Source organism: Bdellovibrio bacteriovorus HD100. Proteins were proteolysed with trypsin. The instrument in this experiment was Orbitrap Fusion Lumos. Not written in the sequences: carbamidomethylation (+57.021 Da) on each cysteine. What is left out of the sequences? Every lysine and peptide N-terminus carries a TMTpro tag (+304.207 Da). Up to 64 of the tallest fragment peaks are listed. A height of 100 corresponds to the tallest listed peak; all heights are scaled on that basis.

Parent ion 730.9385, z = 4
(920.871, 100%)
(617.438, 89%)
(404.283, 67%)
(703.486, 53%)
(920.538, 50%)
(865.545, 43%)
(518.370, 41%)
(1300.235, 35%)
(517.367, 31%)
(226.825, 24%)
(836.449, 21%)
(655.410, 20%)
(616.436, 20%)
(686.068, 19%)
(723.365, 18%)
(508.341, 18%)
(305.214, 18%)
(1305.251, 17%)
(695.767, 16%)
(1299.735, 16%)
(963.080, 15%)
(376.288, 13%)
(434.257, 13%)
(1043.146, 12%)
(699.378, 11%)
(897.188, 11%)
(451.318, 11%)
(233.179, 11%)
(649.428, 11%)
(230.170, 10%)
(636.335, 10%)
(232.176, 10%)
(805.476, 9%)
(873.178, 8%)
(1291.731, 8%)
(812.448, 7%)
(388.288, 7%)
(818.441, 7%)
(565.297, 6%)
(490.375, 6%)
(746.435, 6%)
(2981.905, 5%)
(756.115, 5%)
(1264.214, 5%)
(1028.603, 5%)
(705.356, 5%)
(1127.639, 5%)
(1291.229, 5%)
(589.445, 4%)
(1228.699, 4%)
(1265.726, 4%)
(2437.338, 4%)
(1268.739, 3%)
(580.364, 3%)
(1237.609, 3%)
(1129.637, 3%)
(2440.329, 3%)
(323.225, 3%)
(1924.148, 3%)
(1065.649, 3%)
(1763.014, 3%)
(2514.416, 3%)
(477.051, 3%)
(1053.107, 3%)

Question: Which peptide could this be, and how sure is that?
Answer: EMASLPKEEKPLFGK
Confidence: 0.99
Other possibilities: n/a

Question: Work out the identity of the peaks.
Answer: 305.214 tag ion; 434.257 b1; 451.318 y1; 508.341 y2; 565.297 b2; 636.335 b3; 649.428 y6++; 655.410 y3; 686.068 b10+++; 695.767 y10+++; 705.356 b4-H2O; 723.365 b4; 756.115 b12+++; 812.448 b9++; 818.441 b5-H2O; 836.449 b5; 865.545 y5; 1028.603 b10++; 1043.146 y10++

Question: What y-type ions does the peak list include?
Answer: y1, y2, y3, y5, y6 and y10.